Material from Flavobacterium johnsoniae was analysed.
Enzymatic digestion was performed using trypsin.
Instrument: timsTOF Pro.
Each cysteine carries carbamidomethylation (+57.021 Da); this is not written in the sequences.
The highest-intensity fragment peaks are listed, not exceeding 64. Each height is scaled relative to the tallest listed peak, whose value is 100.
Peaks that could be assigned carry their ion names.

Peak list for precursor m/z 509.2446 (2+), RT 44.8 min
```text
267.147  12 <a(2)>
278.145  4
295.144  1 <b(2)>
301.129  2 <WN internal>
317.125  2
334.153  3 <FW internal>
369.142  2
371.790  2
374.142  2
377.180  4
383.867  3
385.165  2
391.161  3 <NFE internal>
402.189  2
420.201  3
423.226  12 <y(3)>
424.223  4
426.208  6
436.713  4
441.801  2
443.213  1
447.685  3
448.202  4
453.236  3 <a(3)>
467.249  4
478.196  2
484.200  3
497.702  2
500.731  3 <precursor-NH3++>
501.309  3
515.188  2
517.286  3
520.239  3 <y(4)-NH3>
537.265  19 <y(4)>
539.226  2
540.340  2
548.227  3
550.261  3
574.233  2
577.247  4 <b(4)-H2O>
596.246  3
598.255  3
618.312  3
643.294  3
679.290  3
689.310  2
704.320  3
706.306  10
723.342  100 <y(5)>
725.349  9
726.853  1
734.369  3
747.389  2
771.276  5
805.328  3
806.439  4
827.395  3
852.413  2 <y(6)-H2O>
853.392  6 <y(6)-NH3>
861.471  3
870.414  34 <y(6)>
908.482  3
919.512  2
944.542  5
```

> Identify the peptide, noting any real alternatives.
FFWNFEK
Assignment confidence: 99%

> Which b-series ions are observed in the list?
b2.

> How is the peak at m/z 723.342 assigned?
m/z 723.342 is y(5): the last 5 residues (WNFEK), charge 1+.

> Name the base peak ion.
The identity of the m/z 723.342 peak is y(5): the last 5 residues (WNFEK), charge 1+.

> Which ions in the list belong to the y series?
y3, y4, y5 and y6.